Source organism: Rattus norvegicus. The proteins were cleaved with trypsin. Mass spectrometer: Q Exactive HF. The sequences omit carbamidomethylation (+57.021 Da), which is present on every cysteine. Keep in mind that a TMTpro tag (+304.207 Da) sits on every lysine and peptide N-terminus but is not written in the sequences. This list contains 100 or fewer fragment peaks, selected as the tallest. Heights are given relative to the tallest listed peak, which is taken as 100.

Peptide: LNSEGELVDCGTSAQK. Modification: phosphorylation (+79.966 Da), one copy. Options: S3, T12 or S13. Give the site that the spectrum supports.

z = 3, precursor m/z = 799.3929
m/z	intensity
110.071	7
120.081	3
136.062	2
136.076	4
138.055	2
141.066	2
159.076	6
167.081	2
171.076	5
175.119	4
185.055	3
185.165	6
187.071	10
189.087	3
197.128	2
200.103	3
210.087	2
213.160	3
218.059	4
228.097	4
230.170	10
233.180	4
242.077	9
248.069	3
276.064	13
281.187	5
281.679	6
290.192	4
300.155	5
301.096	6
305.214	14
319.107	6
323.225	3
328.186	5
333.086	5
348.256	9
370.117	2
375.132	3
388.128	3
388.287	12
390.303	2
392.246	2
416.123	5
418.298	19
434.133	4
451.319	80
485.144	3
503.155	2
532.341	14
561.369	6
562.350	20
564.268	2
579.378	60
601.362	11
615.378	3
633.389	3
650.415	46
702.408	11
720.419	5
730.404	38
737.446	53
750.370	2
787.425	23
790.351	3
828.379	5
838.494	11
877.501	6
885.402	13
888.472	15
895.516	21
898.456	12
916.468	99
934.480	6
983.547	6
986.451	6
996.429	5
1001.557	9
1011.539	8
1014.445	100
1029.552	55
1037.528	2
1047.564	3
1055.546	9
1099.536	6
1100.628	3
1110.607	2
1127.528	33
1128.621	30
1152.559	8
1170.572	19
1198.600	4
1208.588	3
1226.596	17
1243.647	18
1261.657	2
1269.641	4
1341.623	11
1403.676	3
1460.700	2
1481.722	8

Looking at y6 at 895.516, b6 at 1014.445 and b7 at 1127.528, the match is with S3, not with T12. S3 fits y4 at 737.446, b6 at 1014.445 and b7 at 1127.528; the alternative, S13, fails to. The modification is placed on S3, which gives LNS(ph)EGELVDCGTSAQK.

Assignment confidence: near certain, 99%
Annotated peaks: 141.066 = int GT-H2O; 159.076 = int GT; 171.076 = int TS-H2O; 185.165 = int LV-CO; 187.071 = int EG; 189.087 = int TS; 200.103 = int AQ; 213.160 = int LV; 218.059 = int CG; 248.069 = int DC-CO; 276.064 = int DC; 281.679 = y2-NH3^2; 290.192 = y2^2; 300.155 = int GEL; 301.096 = int CGT-H2O; 305.214 = tag ion; 319.107 = int CGT; 328.186 = int LVD; 333.086 = int DCG; 375.132 = int VDC; 390.303 = a1; 418.298 = b1; 434.133 = int DCGT; 451.319 = y1; 532.341 = b2; 561.369 = y2-H2O; 562.350 = y2-NH3; 579.378 = y2; 601.362 = b3-H3PO4; 633.389 = y3-NH3; 650.415 = y3; 720.419 = y4-NH3; 730.404 = b4-H3PO4; 737.446 = y4; 787.425 = b5-H3PO4; 828.379 = b4; 838.494 = y5; 877.501 = y6-H2O; 885.402 = b5; 895.516 = y6; 916.468 = b6-H3PO4; 986.451 = a6; 996.429 = b6-H2O; 1014.445 = b6; 1029.552 = b7-H3PO4; 1037.528 = y7-H2O; 1055.546 = y7; 1099.536 = a7; 1127.528 = b7; 1128.621 = b8-H3PO4; 1152.559 = y8-H2O; 1170.572 = y8; 1198.600 = a8; 1208.588 = b8-H2O; 1226.596 = b8; 1243.647 = b9-H3PO4; 1269.641 = y9; 1341.623 = b9; 1403.676 = b10-H3PO4; 1460.700 = b11-H3PO4